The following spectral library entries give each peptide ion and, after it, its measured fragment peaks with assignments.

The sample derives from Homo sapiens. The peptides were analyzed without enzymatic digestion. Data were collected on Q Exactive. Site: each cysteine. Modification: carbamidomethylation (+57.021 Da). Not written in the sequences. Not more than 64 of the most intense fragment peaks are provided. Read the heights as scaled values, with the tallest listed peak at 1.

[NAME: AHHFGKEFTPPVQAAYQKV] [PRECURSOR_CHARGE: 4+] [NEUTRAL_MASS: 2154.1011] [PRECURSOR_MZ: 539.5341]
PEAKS
101.072 <0.32> <Q immonium>
102.055 <0.11> <E immonium>
110.072 <0.59> <H immonium>
115.087 <0.08>
120.081 <0.53> <F immonium>
129.102 <0.99>
136.076 <0.69> <Y immonium>
156.076 <0.07>
159.092 <0.10>
169.133 <0.09> <internal PV-CO>
173.129 <0.13>
192.077 <0.07>
195.113 <0.07> <internal PP>
197.129 <0.07> <internal PV>
201.123 <0.11>
207.112 <0.22>
209.103 <0.33> <b2+>
235.105 <0.07>
239.150 <0.12>
240.134 <0.21>
246.181 <0.24> <y2+>
253.166 <0.10>
292.129 <0.20> <internal YQ>
294.181 <0.07> <internal PPV>
309.156 <0.12>
328.152 <0.10> <b3-H2O+>
346.161 <0.15> <b3+>
356.229 <0.08> <y3-H2O+>
357.212 <0.12> <y3-NH3+>
389.187 <0.07>
422.241 <0.06> <internal PPVQ>
423.270 <0.06>
517.873 <0.07>
537.303 <0.17> <y4+>
544.246 <0.08>
608.341 <0.20> <y5+>
641.311 <0.08>
662.367 <0.07>
679.380 <0.27> <y6+>
690.900 <0.08>
705.901 <0.09>
738.375 <0.07>
789.428 <0.09>
790.413 <0.17> <y7-NH3+>
807.429 <0.11> <y7+>
904.432 <0.11>
1011.475 <0.13>
1023.513 <0.08>
1037.498 <0.22> <b9-H2O+>
1051.507 <0.29>
1055.505 <0.31> <b9+>
1108.535 <0.45>
1124.562 <0.29> <a10+>
1134.548 <0.71> <b10-H2O+>
1146.633 <0.12>
1152.559 <1.00> <b10+>
1231.595 <0.23> <b11-H2O+>
1247.679 <0.15>
1249.617 <0.35> <b11+>
1330.665 <0.14> <b12-H2O+>
1348.678 <0.20> <b12+>
1381.800 <0.16>
1409.790 <0.47>
1756.948 <0.15>
Estimated probability: 99%